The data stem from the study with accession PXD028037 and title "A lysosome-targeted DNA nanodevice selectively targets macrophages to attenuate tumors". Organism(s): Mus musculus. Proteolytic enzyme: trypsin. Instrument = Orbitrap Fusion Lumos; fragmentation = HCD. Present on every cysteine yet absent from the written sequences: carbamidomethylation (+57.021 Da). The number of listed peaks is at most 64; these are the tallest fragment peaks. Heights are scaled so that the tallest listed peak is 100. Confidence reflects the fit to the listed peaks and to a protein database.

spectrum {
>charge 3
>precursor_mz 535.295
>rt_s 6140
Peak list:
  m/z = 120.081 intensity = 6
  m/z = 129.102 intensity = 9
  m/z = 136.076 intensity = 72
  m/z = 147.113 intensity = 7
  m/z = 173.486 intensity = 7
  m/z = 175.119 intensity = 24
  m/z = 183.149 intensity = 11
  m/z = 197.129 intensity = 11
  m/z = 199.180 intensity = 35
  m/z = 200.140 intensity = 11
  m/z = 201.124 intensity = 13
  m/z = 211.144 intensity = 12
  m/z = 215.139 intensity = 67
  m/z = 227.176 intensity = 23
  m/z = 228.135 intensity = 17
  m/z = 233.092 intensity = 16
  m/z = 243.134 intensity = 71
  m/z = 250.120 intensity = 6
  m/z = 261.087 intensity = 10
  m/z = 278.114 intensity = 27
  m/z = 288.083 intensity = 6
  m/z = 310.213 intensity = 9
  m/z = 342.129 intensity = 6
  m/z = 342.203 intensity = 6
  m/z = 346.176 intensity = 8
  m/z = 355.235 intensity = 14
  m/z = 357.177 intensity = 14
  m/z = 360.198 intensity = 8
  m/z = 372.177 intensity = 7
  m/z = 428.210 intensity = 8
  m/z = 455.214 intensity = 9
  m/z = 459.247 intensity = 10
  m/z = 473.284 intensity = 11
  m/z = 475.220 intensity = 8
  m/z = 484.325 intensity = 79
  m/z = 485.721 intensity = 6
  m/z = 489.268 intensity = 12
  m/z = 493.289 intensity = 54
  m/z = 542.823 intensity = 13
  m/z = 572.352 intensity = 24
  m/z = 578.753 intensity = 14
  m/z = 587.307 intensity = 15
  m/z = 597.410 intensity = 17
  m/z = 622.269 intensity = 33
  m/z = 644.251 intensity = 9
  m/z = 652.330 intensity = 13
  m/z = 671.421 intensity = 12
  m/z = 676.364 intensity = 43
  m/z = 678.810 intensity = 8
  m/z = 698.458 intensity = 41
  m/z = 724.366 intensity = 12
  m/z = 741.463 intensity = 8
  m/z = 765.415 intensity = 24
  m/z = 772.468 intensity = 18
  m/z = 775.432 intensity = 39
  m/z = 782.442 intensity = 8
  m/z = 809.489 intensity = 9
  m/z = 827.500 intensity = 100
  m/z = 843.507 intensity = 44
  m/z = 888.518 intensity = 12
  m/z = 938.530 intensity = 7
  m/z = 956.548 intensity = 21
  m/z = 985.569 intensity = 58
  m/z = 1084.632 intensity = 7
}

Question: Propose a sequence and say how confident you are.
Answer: YNLEVPLVSEQGKK
Posterior probability: 99%

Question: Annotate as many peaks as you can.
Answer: 136.076 immonium Y, 985.569 y9, 493.289 y9²⁺, 676.364 y6, 775.432 y7, 278.114 b2, 357.177 int(NLE), 542.823 y10²⁺, 888.518 y8, 261.087 b2-NH3, 129.102 y1-H2O, 310.213 int(VPL), 1084.632 y10, 147.113 y1, 250.120 a2, 342.203 int(LEV)
Probable second peptide in the scan: LEETLPVIR (2+), giving 175.119 y1, 243.134 b2, 372.177 b3, 484.325 y4, 597.410 y5, 698.458 y6, 827.500 y7, 956.548 y8